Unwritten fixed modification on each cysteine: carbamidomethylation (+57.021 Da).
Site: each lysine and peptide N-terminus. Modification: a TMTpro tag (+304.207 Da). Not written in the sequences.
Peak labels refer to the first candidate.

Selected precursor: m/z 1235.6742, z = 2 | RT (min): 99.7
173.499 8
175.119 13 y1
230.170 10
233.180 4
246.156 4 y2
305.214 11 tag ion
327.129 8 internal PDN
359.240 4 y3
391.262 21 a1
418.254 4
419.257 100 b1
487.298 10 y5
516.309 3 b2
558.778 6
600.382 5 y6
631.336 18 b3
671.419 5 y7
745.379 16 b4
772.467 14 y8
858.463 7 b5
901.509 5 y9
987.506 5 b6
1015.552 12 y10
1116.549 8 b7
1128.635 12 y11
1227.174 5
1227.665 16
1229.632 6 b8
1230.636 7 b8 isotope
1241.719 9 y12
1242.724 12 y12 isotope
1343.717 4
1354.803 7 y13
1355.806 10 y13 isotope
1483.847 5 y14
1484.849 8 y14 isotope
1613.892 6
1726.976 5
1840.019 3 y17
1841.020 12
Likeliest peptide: NPDNLEELLLNETALGALAR (99%)
Calculated monoisotopic mass: 2469.3400 Da | Precursor mass error: -2.5 ppm | Matched intensity: 81% | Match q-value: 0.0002 | Observed mass: 2469.334 Da | Order taken from the database: G16-A17

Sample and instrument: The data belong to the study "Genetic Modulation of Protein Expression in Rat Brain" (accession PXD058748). This one is from Rattus norvegicus. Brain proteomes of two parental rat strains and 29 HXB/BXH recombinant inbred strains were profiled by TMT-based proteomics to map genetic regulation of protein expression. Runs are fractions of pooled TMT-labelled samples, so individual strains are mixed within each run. The sample: material: whole brain. Protease used: trypsin. Data were collected with HCD fragmentation on Orbitrap Fusion.